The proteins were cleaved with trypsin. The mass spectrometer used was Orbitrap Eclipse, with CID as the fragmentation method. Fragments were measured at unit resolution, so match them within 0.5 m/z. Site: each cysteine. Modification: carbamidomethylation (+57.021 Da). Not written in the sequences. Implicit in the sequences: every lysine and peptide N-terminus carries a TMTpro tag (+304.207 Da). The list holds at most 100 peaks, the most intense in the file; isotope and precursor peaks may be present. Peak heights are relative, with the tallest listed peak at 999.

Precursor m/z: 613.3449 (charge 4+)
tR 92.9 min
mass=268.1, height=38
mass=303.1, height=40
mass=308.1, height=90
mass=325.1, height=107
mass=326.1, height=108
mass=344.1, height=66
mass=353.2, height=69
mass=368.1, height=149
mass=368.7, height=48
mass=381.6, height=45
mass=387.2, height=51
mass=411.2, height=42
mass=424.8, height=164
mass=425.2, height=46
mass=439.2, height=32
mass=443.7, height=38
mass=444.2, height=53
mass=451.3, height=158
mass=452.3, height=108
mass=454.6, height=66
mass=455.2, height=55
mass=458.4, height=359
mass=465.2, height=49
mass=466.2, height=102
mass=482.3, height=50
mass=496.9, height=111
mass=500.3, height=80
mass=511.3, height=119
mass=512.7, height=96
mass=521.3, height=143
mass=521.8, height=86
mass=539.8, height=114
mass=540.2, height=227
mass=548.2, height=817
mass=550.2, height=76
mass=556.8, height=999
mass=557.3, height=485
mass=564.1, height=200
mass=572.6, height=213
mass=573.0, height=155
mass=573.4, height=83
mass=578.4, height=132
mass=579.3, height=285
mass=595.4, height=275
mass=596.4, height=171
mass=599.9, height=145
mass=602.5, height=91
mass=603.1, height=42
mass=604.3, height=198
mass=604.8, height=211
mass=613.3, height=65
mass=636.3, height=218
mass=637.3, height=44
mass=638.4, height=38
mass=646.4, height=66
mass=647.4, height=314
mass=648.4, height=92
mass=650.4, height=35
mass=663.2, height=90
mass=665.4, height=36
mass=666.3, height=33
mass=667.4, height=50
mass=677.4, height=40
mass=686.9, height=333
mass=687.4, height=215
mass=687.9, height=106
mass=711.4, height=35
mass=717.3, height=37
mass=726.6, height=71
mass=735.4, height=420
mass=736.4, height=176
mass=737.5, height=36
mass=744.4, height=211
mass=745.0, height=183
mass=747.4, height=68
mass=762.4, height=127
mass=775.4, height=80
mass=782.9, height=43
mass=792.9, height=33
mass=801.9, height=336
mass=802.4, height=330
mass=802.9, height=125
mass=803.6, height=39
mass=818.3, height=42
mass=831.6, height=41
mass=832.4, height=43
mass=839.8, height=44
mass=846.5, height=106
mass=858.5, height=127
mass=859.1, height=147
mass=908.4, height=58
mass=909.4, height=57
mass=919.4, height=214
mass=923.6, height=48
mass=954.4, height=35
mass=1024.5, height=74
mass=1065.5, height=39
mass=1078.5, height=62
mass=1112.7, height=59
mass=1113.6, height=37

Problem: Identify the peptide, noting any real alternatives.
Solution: MEAVLDDPYILIHQGK
How sure: almost certain, 99%

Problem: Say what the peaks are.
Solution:
y1 451.3
y9 3+ 458.4
y10 3+ 496.9
y6 2+ 500.3
y7 2+ 556.8
y12 3+ 573.0
b8-H2O 2+ 579.3
y3 or b3 636.3
y9 2+ 686.9
b4 735.4
b4 13C 736.4
y10 2+ 744.4
y11 2+ 801.9
y12 2+ 858.5
b7 1078.5
y7 1112.7
y7 13C 1113.6

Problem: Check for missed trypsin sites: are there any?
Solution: No missed cleavages.